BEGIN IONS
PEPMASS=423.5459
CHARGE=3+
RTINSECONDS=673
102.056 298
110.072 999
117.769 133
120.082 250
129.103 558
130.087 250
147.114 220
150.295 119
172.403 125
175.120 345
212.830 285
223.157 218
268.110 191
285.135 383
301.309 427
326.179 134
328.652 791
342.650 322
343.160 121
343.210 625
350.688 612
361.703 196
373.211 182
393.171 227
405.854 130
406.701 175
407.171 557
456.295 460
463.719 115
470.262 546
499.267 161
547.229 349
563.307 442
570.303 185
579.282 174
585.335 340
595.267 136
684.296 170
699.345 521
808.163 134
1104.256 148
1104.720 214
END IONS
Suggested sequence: RETC[+57.0215]HELPAR
Conf.: near certain, 99%
Mods: carbamidomethylation on C4 | Molecular formula: C51H85N19O17S | Mass error: +5.3 ppm | Share of listed intensity explained: 37% | Taxon: Homo sapiens | Observed mass: 1267.616 Da | Order taken from the database: R1-C4, P8-A9
Fragment matches: 110.072: imm H; 343.210: y3; 407.171: b6(2+); 456.295: y4; 547.229: b4; 175.120: y1; 585.335: y5; 342.650: b5(2+); 102.056: imm E; 361.703: y6(2+); 684.296: b5; 463.719: b7(2+)

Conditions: In terms of species, the sample is from Homo sapiens. Digestion was done with trypsin. Acquired on Q Exactive HF-X with HCD.